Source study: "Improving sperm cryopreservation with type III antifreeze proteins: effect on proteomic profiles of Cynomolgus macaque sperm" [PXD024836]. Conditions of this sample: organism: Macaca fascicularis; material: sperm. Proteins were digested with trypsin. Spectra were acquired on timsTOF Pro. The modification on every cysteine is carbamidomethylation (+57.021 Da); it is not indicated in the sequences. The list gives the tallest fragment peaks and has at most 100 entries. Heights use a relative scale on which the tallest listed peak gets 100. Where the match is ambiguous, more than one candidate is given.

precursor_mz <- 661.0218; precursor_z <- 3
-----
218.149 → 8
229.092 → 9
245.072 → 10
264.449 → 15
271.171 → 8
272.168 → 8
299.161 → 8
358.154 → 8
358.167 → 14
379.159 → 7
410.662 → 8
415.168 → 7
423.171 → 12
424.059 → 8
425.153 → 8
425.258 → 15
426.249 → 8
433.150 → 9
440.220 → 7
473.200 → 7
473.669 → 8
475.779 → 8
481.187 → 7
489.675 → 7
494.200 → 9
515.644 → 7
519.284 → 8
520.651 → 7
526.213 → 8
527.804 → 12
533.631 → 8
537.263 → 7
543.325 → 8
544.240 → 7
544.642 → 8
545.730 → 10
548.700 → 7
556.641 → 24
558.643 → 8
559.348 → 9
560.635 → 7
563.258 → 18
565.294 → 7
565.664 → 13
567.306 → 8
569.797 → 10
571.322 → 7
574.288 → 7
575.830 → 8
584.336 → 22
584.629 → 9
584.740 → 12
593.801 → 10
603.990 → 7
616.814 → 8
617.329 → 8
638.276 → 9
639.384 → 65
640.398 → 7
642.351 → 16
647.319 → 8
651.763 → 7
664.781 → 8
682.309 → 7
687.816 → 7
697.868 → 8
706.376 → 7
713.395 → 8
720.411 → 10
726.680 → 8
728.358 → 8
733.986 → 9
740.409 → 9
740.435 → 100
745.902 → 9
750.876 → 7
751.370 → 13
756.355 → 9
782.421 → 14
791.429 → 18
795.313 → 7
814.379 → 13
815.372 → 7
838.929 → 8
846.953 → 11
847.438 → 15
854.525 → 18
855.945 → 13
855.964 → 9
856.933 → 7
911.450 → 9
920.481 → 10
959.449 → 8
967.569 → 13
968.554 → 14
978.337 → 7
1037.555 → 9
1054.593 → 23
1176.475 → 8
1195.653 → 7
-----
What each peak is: 425.258 = y3 +HLR, 639.384 = y5 +TL, 740.435 = y6 +T, 967.569 = y8 +NL, 1054.593 = y9 +S, 527.804 = y9^2+, 584.336 = y10^2+ +L, 706.376 = y12^2+ +ED, 791.429 = y14^2+ +GL, 855.964 = y15^2+ +E, 603.990 = y16^3+ +V, 271.171 = b2 +K(carb)V, 814.379 = b7, 847.438 = b15^2+, 475.779 = y8-NH3^2+, 1037.555 = y9-NH3, 519.284 = y9-NH3^2+, 575.830 = y10-NH3^2+, 697.868 = y12-NH3^2+, 782.421 = y14-H2O^2+, 846.953 = y15-H2O^2+, 440.220 = b4-NH3, 838.929 = b15-NH3^2+
Possible identities:
  K(carb)VEGLEDLSNLTTLHLR (prob. 90%)
Elemental formula: C85H145N25O29
Mass error: -10.3 ppm
Matched intensity: 37%
Order taken from the database: G4-L5, E6-D7, N10-L11, T13-L14, L16-R17